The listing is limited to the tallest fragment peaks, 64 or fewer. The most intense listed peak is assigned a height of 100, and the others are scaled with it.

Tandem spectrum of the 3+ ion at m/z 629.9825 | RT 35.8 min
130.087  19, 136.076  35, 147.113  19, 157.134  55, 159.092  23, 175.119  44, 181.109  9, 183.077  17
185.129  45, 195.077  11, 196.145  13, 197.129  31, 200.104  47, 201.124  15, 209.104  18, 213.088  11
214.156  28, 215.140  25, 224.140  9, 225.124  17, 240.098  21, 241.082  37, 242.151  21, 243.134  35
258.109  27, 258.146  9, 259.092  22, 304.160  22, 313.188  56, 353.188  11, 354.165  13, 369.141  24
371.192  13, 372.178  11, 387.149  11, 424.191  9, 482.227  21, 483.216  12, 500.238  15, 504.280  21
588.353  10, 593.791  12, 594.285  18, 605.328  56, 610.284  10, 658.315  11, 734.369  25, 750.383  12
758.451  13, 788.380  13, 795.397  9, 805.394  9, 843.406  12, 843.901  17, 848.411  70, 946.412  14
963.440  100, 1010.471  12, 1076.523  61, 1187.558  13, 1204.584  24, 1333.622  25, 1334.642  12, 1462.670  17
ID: IAQLEEQLDNETK(+72.02)ER
Estimated confidence: 75%
Ions assigned: 157.13 is a2+, 175.12 is y1+, 185.13 is b2+, 200.10 is int(AQ), 214.16 is int(QL-CO), 215.14 is int(LE-CO), 225.12 is int(LE-H2O), 240.10 is int(EQ-H2O), 241.08 is int(EE-H2O), 242.15 is int(QL), 243.13 is int(LE), 258.11 is int(EQ), 259.09 is int(EE), 304.16 is y2+, 313.19 is b3+, 354.17 is int(LEE-H2O), 369.14 is int(EEQ-H2O), 371.19 is int(QLE), 372.18 is int(LEE), 387.15 is int(EEQ), 482.23 is y7++, 500.24 is int(QLEE), 504.28 is y3+, 593.79 is y9-H2O++, 594.29 is y9-NH3++, 605.33 is y4+, 658.32 is y10-H2O++, 734.37 is y5+, 788.38 is y12++, 795.40 is b7-NH3+, 843.41 is y13-H2O++, 843.90 is y13-NH3++, 848.41 is y6+, 946.41 is y7-NH3+, 963.44 is y7+, 1076.52 is y8+, 1187.56 is y9-NH3+, 1204.58 is y9+, 1333.62 is y10+, 1462.67 is y11+

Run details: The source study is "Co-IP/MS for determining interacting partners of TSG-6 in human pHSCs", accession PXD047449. organism=Homo sapiens. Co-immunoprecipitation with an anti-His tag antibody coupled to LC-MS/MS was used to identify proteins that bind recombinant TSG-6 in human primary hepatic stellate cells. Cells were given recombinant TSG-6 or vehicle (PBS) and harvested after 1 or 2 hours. The sample: material: primary hepatic stellate cells; treatment: vehicle (PBS); time: 1 h; extract: anti-His tag co-immunoprecipitation. Proteolysis: trypsin. MS instrument: Orbitrap Fusion | fragmentation: HCD.